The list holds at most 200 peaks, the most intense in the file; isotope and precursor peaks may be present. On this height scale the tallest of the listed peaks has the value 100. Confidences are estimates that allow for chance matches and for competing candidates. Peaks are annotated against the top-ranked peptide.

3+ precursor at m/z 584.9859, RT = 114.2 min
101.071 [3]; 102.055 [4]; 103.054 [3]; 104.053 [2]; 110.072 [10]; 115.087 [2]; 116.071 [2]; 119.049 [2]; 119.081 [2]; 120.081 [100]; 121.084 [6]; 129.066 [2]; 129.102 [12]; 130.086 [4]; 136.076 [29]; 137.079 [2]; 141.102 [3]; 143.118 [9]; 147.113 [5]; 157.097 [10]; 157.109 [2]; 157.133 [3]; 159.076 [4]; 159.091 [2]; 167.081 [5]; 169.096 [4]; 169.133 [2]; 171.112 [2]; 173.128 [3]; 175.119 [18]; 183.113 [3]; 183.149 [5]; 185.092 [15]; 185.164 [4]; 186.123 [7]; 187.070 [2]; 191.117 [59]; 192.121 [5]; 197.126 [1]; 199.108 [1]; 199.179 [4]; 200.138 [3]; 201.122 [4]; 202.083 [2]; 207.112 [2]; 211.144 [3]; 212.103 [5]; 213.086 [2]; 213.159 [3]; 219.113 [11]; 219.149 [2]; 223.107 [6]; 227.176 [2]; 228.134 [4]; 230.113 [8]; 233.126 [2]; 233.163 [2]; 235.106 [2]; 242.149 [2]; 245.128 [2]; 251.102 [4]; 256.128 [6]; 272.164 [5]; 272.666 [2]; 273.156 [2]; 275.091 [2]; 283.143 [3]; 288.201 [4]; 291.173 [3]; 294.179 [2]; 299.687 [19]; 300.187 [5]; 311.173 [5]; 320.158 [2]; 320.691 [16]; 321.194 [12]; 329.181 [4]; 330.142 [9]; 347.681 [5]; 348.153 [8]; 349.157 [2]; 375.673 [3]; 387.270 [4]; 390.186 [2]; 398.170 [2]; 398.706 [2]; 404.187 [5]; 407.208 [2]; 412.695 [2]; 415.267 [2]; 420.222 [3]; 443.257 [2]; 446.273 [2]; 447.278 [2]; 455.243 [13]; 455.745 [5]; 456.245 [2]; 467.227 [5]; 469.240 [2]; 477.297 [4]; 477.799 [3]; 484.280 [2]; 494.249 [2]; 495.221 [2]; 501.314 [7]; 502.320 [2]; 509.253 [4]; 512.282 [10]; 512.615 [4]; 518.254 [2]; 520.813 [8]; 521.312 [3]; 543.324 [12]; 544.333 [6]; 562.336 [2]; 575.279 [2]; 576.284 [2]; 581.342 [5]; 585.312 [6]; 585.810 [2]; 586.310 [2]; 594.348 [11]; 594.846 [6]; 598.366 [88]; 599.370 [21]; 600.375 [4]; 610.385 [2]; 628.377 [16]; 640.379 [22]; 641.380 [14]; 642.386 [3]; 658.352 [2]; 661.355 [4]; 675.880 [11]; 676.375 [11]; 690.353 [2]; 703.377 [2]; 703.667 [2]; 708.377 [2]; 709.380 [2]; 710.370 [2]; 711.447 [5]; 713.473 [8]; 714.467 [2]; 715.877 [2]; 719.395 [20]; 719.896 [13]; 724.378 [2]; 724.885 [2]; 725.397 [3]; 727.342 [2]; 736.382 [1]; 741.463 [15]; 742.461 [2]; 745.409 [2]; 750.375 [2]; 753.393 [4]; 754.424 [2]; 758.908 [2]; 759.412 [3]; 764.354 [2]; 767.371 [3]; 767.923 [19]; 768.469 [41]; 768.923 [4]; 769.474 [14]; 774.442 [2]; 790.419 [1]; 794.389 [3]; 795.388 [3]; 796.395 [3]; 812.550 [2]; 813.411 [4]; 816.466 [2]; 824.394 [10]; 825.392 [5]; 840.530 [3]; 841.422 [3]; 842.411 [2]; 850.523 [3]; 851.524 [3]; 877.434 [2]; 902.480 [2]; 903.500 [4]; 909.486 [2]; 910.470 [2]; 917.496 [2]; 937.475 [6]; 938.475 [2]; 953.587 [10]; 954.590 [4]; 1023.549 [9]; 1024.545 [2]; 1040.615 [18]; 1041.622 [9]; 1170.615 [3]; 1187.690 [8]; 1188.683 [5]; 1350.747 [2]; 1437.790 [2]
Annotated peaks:
175.119  y1+ +R
288.201  y2+ +L
387.270  y3+ +V
501.314  y4+ +N
598.366  y5+ +P
299.687  y5++
711.447  y6+ +I
768.469  y7+ +G
953.587  y8+ +K(+57.02)
477.297  y8++
1040.615  y9+ +S
520.813  y9++
1187.690  y10+ +F
594.348  y10++
1350.747  y11+ +Y
675.880  y11++
1437.790  y12+ +S
719.395  y12++
767.923  y13++ +P
512.282  y13+++
219.113  b2+ +AF
157.109  y1-H2O+
581.342  y5-NH3+
291.173  y5-NH3++
758.908  y13-H2O++
759.412  y13-NH3++
724.378  b13-H2O++
191.117  a2+
143.118  GI-CO internal
157.097  PS-CO internal
167.081  PS-H2O internal
171.112  GI internal
183.149  IP-CO internal
185.092  PS internal
185.164  VL-CO internal
207.112  FS-CO internal
211.144  IP internal
212.103  PN internal
213.159  VL internal
223.107  SY-CO internal
235.106  FS internal
245.128  FP internal
251.102  SY internal
273.156  SK(+57.02) internal
311.173  PNV internal
330.142  PSY-H2O internal
348.153  PSY internal
398.170  SYF internal
420.222  FSK(+57.02) internal
443.257  SK(+57.02)GI internal
495.221  FPSY internal
767.371  PSYFSK(+57.02) internal
120.081  imm. F
136.076  imm. Y
121.084  imm. F M+1
137.079  imm. Y M+1
192.121  a2+ M+1
300.187  y5++ M+1
349.157  PSY internal M+1
477.799  y8++ M+1
502.320  y4+ M+1
512.615  y13+++ M+1
521.312  y9++ M+1
594.846  y10++ M+1
599.370  y5+ M+1
600.375  y5+ M+2
719.896  y12++ M+1
724.885  b13-H2O++ M+1
769.474  y7+ M+1
954.590  y8+ M+1
1041.622  y9+ M+1
1188.683  y10+ M+1
Match: AFPSYFSK(+57.02)GIPNVLR (90%)
Mods: carbamidomethylation on K8
Elemental formula: C83H125N21O21
Calculated mass: 1751.9359 Da
Mass error: -0.0 ppm
Explained intensity: 60%
Bonds covered: 13 of 14
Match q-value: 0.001
Source protein: Cytochrome b-c1 complex subunit 8 (Uqcrq, Q9CQ69)
Measured neutral mass: 1751.936 Da
Stretches of unproven order: A1-F2

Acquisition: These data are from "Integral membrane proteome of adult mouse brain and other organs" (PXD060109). Species of origin: Mus musculus. The protein sample was treated with trypsin for digestion.